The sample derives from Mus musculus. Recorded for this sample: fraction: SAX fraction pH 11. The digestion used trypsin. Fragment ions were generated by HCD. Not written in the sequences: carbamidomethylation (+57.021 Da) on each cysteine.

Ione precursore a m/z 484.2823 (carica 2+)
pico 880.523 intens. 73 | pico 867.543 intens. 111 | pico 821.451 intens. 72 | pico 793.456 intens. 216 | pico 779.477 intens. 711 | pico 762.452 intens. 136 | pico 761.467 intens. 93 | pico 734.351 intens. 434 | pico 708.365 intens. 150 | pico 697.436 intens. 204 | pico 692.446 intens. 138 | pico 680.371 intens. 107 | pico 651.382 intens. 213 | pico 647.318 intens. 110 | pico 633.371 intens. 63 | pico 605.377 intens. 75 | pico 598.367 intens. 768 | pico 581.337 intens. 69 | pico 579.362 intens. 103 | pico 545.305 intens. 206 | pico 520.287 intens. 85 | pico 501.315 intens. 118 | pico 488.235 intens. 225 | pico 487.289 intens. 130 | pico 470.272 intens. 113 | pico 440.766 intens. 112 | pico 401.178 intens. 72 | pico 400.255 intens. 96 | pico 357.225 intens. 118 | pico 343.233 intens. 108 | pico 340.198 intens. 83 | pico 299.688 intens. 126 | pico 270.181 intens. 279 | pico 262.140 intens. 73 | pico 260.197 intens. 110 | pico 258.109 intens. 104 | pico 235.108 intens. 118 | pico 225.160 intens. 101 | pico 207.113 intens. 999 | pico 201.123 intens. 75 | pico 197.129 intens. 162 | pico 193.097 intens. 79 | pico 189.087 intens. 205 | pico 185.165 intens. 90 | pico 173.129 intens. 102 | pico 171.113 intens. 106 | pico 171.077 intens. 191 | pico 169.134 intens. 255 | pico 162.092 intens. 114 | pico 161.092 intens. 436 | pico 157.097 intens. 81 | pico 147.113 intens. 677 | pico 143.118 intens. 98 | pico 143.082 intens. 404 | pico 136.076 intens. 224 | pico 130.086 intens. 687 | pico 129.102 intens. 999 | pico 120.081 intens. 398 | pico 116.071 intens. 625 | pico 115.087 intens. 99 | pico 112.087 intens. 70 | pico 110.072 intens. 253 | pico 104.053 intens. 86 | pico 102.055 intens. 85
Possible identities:
1. STSIRYLK (near certain)
PTMs: none
Bonds covered: 7 of 7
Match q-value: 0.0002
Protein match: Transcriptional regulator QRICH1 (Qrich1, Q3UA37)
Position in protein: 666-673
Protein's organism: Mus musculus
Order not fixed by the main ion series: none
Matched peaks:
imm(R-NH3)	112.087
y1-H2O	129.102
y1-NH3	130.086
imm(Y)	136.076
y1	147.113
a2	161.092
b2-H2O	171.077
b2	189.087
b3-H2O	258.109
y2	260.197
int(SIR)	357.225
y7^2	440.766
int(SIRY)	520.287
b5	545.305
y4	579.362
a6	680.371
y5	692.446
b6	708.365
y6-H2O	761.467
y6-NH3	762.452
y6	779.477
a7	793.456
b7	821.451
y7	880.523
Another precursor seems to contribute: SFSCSGPVK [z=2] - b2 235.108, y3 343.233, y4 400.255, y5 487.289, y6 647.318, y7 734.351